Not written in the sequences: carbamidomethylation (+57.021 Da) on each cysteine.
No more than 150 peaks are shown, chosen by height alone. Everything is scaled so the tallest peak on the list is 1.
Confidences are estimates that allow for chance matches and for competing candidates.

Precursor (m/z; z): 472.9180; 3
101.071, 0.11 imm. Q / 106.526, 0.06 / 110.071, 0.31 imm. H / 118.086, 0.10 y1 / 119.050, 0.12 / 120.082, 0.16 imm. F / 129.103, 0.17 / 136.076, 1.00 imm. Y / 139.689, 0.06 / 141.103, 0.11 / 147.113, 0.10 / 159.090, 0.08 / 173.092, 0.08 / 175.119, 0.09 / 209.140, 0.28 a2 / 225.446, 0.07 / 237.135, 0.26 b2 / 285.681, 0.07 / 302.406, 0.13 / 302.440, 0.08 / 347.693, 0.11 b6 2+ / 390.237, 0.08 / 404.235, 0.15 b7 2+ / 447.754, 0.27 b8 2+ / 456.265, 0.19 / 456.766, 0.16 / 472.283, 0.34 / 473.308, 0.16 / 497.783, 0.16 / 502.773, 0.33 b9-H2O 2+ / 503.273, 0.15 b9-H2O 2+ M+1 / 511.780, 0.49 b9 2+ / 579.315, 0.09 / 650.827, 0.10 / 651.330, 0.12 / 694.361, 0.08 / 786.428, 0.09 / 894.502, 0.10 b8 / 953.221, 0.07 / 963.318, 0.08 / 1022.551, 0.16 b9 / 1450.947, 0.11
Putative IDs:
1. HVGRPFISQYNV - high
Modified residues: none
Elemental formula: C65H97N19O17
Precursor error: +0.8 ppm
Intensity explained: 57%
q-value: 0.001
Protein match: Complement factor I (CFI, P05156)
Taxon: Homo sapiens
Peptide ends: one end was not made by the enzyme

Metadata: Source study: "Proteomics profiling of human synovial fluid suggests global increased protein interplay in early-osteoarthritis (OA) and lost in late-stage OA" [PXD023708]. Derived from Homo sapiens. Sample details: material: synovial fluid; clinical group: knee osteoarthritis. Digestion enzyme: trypsin. MS2 spectra: HCD, acquired on Q Exactive HF-X.